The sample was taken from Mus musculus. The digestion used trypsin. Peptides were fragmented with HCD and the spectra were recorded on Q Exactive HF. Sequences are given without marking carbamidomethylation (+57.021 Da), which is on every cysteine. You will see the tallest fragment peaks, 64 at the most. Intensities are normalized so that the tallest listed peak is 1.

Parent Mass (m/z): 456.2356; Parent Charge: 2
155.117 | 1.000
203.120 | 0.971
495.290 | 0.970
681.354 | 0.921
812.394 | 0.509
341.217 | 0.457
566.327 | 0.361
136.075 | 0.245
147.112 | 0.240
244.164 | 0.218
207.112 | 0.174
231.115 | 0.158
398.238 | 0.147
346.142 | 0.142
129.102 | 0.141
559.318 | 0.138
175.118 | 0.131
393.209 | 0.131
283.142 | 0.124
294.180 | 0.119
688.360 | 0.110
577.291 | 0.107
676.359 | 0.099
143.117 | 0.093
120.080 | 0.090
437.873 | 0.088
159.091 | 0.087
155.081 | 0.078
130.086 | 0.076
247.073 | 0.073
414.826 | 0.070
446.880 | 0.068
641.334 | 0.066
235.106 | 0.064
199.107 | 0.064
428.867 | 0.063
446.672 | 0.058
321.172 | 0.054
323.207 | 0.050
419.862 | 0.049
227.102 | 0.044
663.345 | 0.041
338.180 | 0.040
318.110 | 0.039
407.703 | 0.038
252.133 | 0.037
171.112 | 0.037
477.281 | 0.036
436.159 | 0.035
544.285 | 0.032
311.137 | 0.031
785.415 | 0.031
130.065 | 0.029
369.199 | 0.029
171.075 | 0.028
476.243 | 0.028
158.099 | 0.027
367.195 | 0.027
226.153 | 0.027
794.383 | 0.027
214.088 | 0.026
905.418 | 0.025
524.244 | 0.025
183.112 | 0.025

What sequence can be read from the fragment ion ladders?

Taking the precursor at m/z 456.2356 with its charge of 2+, we get a neutral mass of 910.457 Da.

y ions, from the C-terminus, starting at water plus a proton (19.018):
y1 147.112: +128.094 = K
y2 244.164: +97.052 = P
y3 341.217: +97.053 = P
y4 398.238: +57.021 = G
y5 495.290: +97.052 = P
y6 566.327: +71.037 = A
y7 681.354: +115.027 = D
y8 812.394: +131.040 = M
End of the y ladder to MH+: 99.07 = V

Beginning at a proton (1.007), read the b ions from the N-terminus:
b2 231.115: +230.108 = a gap (could be E + T, or M + V, in either order)
b3 346.142: +115.027 = D

This spectrum was matched to VMDAPGPPK, which has a computed mass of 910.458 Da.

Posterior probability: 99%
Labelled peaks: {"y1": 147.112, "y2": 244.164, "y3": 341.217, "y4": 398.238, "y5": 495.290, "y6": 566.327, "y7": 681.354, "y8": 812.394, "b2": 231.115, "b3": 346.142, "y1-H2O": 129.102, "y1-NH3": 130.086, "y2-H2O": 226.153, "y3-H2O": 323.207, "y7-H2O": 663.345, "y8-H2O": 794.383, "a2": 203.120, "int(PG)": 155.081, "int(MD)": 247.073, "int(PGP)": 252.133, "int(MDA)": 318.110}